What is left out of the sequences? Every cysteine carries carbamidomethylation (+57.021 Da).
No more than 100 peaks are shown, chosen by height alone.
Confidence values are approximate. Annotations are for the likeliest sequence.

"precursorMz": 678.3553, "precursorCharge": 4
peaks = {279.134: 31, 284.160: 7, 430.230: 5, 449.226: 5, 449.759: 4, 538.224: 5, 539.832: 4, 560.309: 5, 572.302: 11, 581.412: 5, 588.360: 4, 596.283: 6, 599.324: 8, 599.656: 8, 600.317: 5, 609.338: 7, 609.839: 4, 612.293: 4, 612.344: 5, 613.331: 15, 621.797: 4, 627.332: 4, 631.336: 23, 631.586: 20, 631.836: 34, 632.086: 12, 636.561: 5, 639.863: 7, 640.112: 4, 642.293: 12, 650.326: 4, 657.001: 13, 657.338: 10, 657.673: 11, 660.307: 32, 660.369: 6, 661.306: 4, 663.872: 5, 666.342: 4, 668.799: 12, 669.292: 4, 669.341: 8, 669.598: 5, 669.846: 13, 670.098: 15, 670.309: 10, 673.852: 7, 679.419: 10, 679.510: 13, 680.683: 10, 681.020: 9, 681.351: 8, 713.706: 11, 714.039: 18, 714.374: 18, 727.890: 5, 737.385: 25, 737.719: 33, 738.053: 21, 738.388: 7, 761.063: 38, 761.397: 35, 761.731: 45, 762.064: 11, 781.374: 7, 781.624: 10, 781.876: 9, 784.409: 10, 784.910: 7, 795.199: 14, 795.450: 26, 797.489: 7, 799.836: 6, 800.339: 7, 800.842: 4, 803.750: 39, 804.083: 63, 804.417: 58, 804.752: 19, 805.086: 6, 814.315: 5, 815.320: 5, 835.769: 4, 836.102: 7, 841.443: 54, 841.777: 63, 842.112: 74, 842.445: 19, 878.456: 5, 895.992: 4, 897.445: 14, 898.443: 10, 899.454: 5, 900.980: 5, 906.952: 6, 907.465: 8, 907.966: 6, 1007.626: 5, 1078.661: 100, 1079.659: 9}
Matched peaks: y(7)+ = 897.445, y(7)++ = 449.226, y(13)++ = 784.409, y(15)++ = 906.952, y(16)+++ = 657.001, y(18)+++ = 713.706, y(19)+++ = 737.385, y(20)+++ = 761.063, y(21)+++ = 803.750, y(22)+++ = 841.443, y(22)++++ = 631.336, b(4)+ = 430.230, b(6)+ = 572.302, b(9)++ = 449.759, b(19)+++ = 680.683, b(3)-H2O+ = 284.160, parent-H2O++++ = 673.852, y(22)++++ 13C = 631.586, y(22)++++ 13C2 = 631.836, y(22)++++ 13C3 = 632.086, y(16)+++ 13C = 657.338, y(16)+++ 13C2 = 657.673, b(19)+++ 13C = 681.020, b(19)+++ 13C2 = 681.351, y(18)+++ 13C = 714.039, y(18)+++ 13C2 = 714.374, y(19)+++ 13C = 737.719, y(19)+++ 13C2 = 738.053, y(19)+++ 13C3 = 738.388, y(20)+++ 13C = 761.397, y(20)+++ 13C2 = 761.731, y(20)+++ 13C3 = 762.064, y(13)++ 13C = 784.910, y(21)+++ 13C = 804.083, y(21)+++ 13C2 = 804.417, y(21)+++ 13C3 = 804.752, y(22)+++ 13C = 841.777, y(22)+++ 13C2 = 842.112, y(22)+++ 13C3 = 842.445, y(7)+ 13C = 898.443, y(7)+ 13C2 = 899.454
Interpretation: STLQAAVARNMNESLKVPEFRVSY, confident, 99%
Modifications: none | Chemical formula: C118H192N34O37S | Calculated monoisotopic mass: 2709.3908 Da | Intensity explained: 61% | Bond coverage: 10 of 23 | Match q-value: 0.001 | Source protein: Dihydrolipoamide acetyltransferase component of pyruvate dehydrogenase complex (CHLRE_03g158900v5, A0A2K3DW88) | Taxon: Chlamydomonas reinhardtii | Precursor neutral mass: 2709.392 Da

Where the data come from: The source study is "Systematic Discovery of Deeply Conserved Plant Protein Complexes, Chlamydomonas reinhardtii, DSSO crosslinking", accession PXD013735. organism=Chlamydomonas reinhardtii. Sample details: run type: fraction series; strain: UTEX 90; material: whole-cell native extract; treatment: DSSO crosslinking (0.5 mM, 1 hour); extract: size exclusion chromatography fraction of native extract; fraction: SEC fraction 15. The peptides come from proteins digested with chymotrypsin. Note that the data were acquired on Orbitrap Fusion Lumos with CID fragmentation.